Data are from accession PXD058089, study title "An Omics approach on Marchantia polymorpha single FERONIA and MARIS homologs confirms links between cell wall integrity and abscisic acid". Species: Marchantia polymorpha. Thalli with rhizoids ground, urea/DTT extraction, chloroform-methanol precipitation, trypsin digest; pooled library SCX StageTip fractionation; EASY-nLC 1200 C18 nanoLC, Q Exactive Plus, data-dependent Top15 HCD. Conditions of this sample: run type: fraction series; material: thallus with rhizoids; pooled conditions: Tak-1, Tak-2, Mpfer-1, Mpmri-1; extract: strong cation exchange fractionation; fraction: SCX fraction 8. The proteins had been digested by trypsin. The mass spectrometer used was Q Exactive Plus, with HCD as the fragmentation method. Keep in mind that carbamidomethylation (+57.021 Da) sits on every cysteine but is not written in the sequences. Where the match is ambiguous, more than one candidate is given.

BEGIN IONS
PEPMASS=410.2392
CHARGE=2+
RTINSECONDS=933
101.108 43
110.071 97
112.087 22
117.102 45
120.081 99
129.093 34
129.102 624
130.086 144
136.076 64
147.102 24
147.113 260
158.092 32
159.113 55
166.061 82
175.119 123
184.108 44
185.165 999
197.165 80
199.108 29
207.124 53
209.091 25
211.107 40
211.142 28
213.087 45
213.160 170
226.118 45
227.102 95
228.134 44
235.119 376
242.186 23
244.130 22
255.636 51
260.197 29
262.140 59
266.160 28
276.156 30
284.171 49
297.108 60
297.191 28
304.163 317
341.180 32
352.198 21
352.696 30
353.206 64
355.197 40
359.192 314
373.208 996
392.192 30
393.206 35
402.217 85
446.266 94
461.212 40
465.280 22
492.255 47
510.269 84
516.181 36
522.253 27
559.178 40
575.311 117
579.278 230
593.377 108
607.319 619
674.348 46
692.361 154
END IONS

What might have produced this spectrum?
VIPHPEK, 0.98

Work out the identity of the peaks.
101.108: imm(K), 110.071: imm(H), 129.102: y1-H2O+, 130.086: y1-NH3+, 147.113: y1+, 185.165: a2+, 199.108: int. PE-CO, 207.124: int. PH-CO, 209.091: int. PE-H2O, 211.142: int. IP, 213.160: b2+, 227.102: int. PE, 235.119: int. PH, 255.636: y4++, 276.156: y2+, 304.163: y5++, 355.197: y3-H2O+, 373.208: y3+, 461.212: int. PHPE, 492.255: y4-H2O+, 510.269: y4+, 607.319: y5+

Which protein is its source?
Protein phosphatase (AXG93_2175s1520, A0A176W658), residues 249 to 255; the same sequence is also encoded elsewhere (other genes: 1).

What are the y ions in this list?
y1, y2, y3, y4 and y5.

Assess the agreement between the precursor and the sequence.
We calculate m/z 410.2398, so the error is -1.5 ppm.